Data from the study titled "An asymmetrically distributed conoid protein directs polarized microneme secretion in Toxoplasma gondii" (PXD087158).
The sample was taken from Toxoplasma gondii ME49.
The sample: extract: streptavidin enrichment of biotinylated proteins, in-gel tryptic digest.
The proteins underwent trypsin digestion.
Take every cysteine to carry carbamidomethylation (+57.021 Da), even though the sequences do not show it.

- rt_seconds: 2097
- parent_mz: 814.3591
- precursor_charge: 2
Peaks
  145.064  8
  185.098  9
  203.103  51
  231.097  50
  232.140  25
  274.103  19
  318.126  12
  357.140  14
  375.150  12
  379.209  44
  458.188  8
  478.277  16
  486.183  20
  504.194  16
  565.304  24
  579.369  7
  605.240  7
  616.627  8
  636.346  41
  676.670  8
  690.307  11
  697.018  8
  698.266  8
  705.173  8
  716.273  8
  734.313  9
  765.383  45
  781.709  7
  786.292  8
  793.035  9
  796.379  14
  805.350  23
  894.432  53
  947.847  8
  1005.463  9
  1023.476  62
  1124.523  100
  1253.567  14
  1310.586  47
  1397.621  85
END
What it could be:
1) TESGETEEEASVFGR (prob. 99%)
PTMs: none
Elemental formula: C66H102N18O30
Calculated mass: 1626.7009 Da
Precursor error: +1.7 ppm
Intensity explained: 86%
Cleavages seen: 12 of 14
Source protein: AP2 domain transcription factor AP2XI-2 (AP2XI2, A0A125YJB8)
Neutral mass: 1626.704 Da
Order taken from the database: T1-E2, G14-R15
Assigned peaks:
232.140  y2
379.209  y3
478.277  y4
565.304  y5
636.346  y6
765.383  y7
894.432  y8
1023.476  y9
1124.523  y10
1253.567  y11
1310.586  y12
1397.621  y13
231.097  b2
318.126  b3
375.150  b4
504.194  b5
605.240  b6
1005.463  y9-H2O
690.307  y13-H2O^2
357.140  b4-H2O
486.183  b5-H2O
716.273  b7-H2O
203.103  a2
805.350  precursor-H2O^2
274.103  internal-ESG